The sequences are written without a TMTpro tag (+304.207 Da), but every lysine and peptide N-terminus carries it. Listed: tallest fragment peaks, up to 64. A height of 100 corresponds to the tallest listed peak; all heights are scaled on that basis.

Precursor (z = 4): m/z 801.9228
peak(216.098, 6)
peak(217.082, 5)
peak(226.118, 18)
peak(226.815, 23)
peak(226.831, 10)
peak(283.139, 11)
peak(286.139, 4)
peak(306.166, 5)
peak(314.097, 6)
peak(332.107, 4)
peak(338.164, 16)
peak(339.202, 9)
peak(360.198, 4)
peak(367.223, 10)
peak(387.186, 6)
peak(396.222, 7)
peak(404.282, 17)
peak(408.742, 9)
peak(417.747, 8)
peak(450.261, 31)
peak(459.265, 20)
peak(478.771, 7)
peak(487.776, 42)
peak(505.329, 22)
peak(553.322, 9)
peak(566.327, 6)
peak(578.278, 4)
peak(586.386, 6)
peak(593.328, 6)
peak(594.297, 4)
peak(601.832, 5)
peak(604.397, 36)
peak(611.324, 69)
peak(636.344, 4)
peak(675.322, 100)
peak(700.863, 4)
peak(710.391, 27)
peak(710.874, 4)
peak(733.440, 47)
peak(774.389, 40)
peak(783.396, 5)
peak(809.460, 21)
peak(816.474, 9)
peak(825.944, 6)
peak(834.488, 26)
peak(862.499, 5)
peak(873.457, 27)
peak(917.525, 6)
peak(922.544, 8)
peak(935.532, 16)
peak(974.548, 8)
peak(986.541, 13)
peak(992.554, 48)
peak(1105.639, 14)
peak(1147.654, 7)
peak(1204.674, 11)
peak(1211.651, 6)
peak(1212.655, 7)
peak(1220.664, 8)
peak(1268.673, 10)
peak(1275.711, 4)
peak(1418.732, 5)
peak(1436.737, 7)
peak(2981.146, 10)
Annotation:
  360.198 y3 +NAR
  675.322 y6 +PAM[+15.9949]
  338.164 y6++
  774.389 y7 +V
  873.457 y8 +V
  986.541 y9 +L
  1211.651 y11 +PQ
  1268.673 y12 +G
  404.282 b1 +V
  505.329 b2 +T
  604.397 b3 +V
  733.440 b4 +E
  834.488 b5 +T
  935.532 b6 +T
  992.554 b7 +G
  1105.639 b8 +I
  1220.664 b9 +D
  1436.737 b11 +SE
  611.324 y6-CH4SO
  306.166 y6-CH4SO++
  710.391 y7-CH4SO
  809.460 y8-CH4SO
  922.544 y9-CH4SO
  1147.654 y11-CH4SO
  1204.674 y12-CH4SO
  1275.711 y13-CH4SO
  586.386 b3-H2O
  816.474 b5-H2O
  917.525 b6-H2O
  974.548 b7-H2O
  1418.732 b11-H2O
  216.098 int(SQ)
  217.082 int(SE)
  226.118 int(PQ)
  283.139 int(GPQ)
  286.139 int(GID)
  314.097 int(DSE-H2O)
  332.107 int(DSE)
  339.202 int(PQL)
  387.186 int(TGID)
  396.222 int(GPQL)
  1212.655 y11 isotope
Leading candidate: VTVETTGIDSEITSQAGPQLVVPAM[+15.9949]NAR
ID confidence: very high
Mods: oxidation on M25; Precursor mass error: -1.5 ppm; Explained intensity: 76%; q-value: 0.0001; Order not fixed by the main ion series: S10-E11, I12-A16, P18-Q19, P23-M25, N26-R28

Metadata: The proteins had been digested by trypsin. MS instrument: Orbitrap Fusion Lumos.